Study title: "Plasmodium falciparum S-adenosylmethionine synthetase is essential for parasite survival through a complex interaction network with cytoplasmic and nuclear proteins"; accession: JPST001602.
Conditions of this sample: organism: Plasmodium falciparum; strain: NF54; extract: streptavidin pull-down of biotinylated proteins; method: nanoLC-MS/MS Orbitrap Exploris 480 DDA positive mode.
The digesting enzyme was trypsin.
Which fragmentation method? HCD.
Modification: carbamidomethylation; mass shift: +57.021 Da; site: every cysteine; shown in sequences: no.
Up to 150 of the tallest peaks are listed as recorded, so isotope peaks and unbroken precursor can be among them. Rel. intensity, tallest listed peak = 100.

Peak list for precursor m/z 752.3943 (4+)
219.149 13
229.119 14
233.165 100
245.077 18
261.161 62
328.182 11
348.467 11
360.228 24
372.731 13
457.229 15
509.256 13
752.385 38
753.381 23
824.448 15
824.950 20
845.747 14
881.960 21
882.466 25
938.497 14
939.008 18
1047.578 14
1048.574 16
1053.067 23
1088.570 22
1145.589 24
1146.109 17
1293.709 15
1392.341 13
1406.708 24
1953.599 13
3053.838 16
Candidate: LFVLDEADDLIDIKNNMSSQVETIKR
Conf.: 90%
Mods: none
Molecular formula: C130H216N34O45S
Theoretical neutral mass: 3005.5380 Da
Error: +3.4 ppm
Peaks accounted for:
ion	m/z
a2	233.165
b2	261.161
y15++ M+1	882.466
b3	360.228
y12	1406.708
y20++	1145.589
y15++	881.960
y14++ M+1	824.950
internal-DE	245.077
y9 M+1	1048.574
y14++	824.448
internal-VLDE	457.229
y16++	938.497
y9	1047.578
internal-LD	229.119